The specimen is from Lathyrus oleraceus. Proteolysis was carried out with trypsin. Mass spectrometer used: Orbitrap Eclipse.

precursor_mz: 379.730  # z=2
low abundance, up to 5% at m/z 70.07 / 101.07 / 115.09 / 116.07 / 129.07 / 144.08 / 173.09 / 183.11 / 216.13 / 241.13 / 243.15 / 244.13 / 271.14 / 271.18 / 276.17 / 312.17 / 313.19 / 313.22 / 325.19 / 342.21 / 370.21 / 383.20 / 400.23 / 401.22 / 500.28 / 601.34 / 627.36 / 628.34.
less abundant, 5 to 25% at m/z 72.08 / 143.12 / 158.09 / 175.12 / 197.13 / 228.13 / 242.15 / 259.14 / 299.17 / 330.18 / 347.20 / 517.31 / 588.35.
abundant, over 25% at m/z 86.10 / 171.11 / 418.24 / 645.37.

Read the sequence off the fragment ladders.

The precursor ion (m/z 379.730, charge 2+) has a neutral mass of 757.445 Da.

We read the y series from the C-terminus, starting from water plus a proton (19.018):
y1 175.12: +156.10 = R
y2 276.17: +101.05 = T
y3 347.20: +71.03 = A
y4 418.24: +71.04 = A
y5 517.31: +99.07 = V
y6 588.35: +71.04 = A
y7 645.37: +57.02 = G
MH+ - last y ion: 113.08 = L/I

b series, read from the N-terminus, starting from a proton (1.007):
b2 171.11: +170.10 = perhaps A + V, or G + L/I (order unknown)
b3 242.15: +71.04 = A

The spectrum is assigned to IGAVAATR, calculated mass 757.445 Da. Caveat: nothing in these steps tells L from I.

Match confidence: high
Peak identities: 72.08 = immonium V, 86.10 = immonium L/I, 101.07 = internal-GA-CO, 129.07 = internal-GA, 143.12 = a_2, 158.09 = y_1-NH3, 171.11 = b_2, 173.09 = internal-AT, 175.12 = y_1, 228.13 = internal-GAV, 242.15 = b_3, 244.13 = internal-AAT, 259.14 = y_2-NH3, 276.17 = y_2, 299.17 = internal-GAVA, 313.19 = internal-AVAA, 330.18 = y_3-NH3, 347.20 = y_3, 400.23 = y_4-H2O, 401.22 = y_4-NH3, 418.24 = y_4, 500.28 = y_5-NH3, 517.31 = y_5, 588.35 = y_6, 627.36 = y_7-H2O, 628.34 = y_7-NH3, 645.37 = y_7